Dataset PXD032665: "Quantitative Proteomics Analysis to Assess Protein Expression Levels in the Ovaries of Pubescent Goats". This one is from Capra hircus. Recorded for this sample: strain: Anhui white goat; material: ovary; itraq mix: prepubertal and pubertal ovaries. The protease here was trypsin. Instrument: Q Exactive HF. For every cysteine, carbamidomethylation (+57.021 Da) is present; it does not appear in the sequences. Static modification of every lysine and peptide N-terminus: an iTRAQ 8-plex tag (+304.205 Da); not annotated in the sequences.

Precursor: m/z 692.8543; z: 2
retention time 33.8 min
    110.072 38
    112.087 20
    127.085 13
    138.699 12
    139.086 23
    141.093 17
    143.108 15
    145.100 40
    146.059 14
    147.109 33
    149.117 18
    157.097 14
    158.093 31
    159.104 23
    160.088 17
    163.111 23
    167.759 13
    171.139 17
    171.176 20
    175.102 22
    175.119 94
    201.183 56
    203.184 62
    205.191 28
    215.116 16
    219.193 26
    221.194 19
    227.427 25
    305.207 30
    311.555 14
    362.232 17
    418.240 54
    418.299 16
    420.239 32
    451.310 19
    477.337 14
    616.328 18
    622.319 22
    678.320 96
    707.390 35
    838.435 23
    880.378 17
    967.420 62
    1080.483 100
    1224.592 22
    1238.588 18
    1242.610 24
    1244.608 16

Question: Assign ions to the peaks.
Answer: 175.12 = y1+ +R, 418.24 = y4+ +SVG, 678.32 = y6+ +ME, 880.38 = y8+ +SD, 967.42 = y9+ +S, 418.30 = b1+ +L, 707.39 = b4+ +SSD, 838.44 = b5+ +M, 158.09 = y1-NH3+, 215.12 = y2-NH3+, 477.34 = a2+, 112.09 = immonium R-NH3

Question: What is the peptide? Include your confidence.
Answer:
#1 LSSDMESVGR | 0.99

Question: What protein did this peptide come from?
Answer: Multimerin-2 (MMRN2, A0A452DL67), residues 701 to 710; number of other genes with the same peptide: 3.